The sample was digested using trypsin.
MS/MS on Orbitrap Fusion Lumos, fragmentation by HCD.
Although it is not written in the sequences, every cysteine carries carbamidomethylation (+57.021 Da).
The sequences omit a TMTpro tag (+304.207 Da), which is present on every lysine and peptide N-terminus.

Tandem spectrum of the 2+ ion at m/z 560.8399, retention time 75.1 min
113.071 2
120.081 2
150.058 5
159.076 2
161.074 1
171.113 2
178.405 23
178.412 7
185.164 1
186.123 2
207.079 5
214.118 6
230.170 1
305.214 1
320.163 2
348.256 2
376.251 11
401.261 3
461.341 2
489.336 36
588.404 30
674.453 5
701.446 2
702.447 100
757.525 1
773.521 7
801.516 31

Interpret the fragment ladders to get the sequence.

The precursor, m/z 560.8399 with charge state 2+, has neutral mass 1119.665 Da.

With water plus a proton (19.018) as the starting point, the y ladder from the C-terminus reads:
y1 150.058: +131.040 = M
y2 207.079: +57.021 = G
y3 320.163: +113.084 = L/I
Beyond the last y ion, up to the whole peptide (MH+): 800.51 = a gap, left open

b series, N-terminal residue first, counted from a proton (1.007):
b1 376.251: +375.244 = A with the terminal +304.21
b2 489.336: +113.085 = L/I
b3 588.404: +99.068 = V
b4 702.447: +114.043 = N
b5 801.516: +99.069 = V
(MH+ - H2O) less the final b ion: 301.15 = a gap, left open

The peptide matched here is AIVNVIGM; its mass is calculated as 1119.665 Da. The steps do not tell L from I, so the letters chosen there are not shown by the ladders.

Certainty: 0.99
Ion assignments:
y1	150.058
y2	207.079
y3	320.163
b1	376.251
b2	489.336
b3	588.404
b4	702.447
b5	801.516
a1	348.256
a2	461.341
a4	674.453
a5	773.521
internal IG	171.113
internal VN-CO	186.123
internal VN	214.118
cleaved tag	305.214